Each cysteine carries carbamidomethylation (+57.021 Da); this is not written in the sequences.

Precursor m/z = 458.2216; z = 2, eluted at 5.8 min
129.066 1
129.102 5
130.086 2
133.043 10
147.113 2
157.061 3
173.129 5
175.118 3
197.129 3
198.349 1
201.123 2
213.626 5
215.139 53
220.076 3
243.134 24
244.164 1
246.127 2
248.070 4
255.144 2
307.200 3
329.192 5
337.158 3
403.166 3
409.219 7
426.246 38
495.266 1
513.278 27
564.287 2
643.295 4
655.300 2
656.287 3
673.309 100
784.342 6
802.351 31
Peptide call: LECSPGPR (prob. 99%)
Modified residues: only the fixed ones | Elemental formula: C37H62N12O13S | Calculated monoisotopic mass: 914.4280 Da | Matched intensity: 90% | Stretches of unproven order: G6-P7
Matched peaks:
175.12 → y(1)
329.19 → y(3)
426.25 → y(4)
213.63 → y(4)^2
513.28 → y(5)
673.31 → y(6)
337.16 → y(6)^2
802.35 → y(7)
243.13 → b(2)
403.17 → b(3)
255.14 → y(2)-NH3
409.22 → y(4)-NH3
495.27 → y(5)-H2O
655.30 → y(6)-H2O
656.29 → y(6)-NH3
784.34 → y(7)-H2O
215.14 → a(2)
220.08 → int CS-CO
248.07 → int CS
133.04 → Imm-C(cam)

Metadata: Cleaved with trypsin. Peptide fragmentation: HCD.